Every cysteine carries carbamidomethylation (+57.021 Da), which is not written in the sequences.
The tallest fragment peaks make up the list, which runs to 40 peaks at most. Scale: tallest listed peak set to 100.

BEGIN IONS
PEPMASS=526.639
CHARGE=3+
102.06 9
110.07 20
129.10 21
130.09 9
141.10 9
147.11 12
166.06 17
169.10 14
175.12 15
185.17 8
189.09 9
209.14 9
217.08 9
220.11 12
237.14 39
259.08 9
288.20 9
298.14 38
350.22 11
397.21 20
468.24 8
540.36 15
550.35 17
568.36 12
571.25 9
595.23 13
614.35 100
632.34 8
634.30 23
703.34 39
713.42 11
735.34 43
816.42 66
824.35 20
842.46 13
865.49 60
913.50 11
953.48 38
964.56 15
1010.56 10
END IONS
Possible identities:
1) RKPVSPAEVPAEVAK [highly likely]
Theoretical neutral mass: 1576.8937 Da | Protein: non-specific serine/threonine protein kinase (Tb05.26K5.430, Q57ZV8) | Location: 736-750 | Organism: Trypanosoma brucei | Neutral mass: 1576.895 Da | Residues the ladder does not order: R1-S5, P10-A14
Peak identities: {"y1": 147.11, "y6": 614.35, "y7": 713.42, "y8": 842.46, "y9": 913.50, "y10": 1010.56, "b5": 568.36, "b8": 865.49, "b9": 964.56, "y1-H2O": 129.10, "y1-NH3": 130.09, "b5-H2O": 550.35, "a5": 540.36, "internal PAE": 298.14, "internal PAEV": 397.21, "internal PAEVA": 468.24, "Imm-E": 102.06}

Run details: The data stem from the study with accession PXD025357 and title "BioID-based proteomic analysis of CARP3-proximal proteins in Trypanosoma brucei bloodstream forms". Species of origin: Trypanosoma brucei. Conditions of this sample: material: cells; time: bloodstream form. Proteins were digested with trypsin. Data acquired on Q Exactive. Peaks come from MaxQuant's processed lists, in which most multiply charged fragments are given as 1+.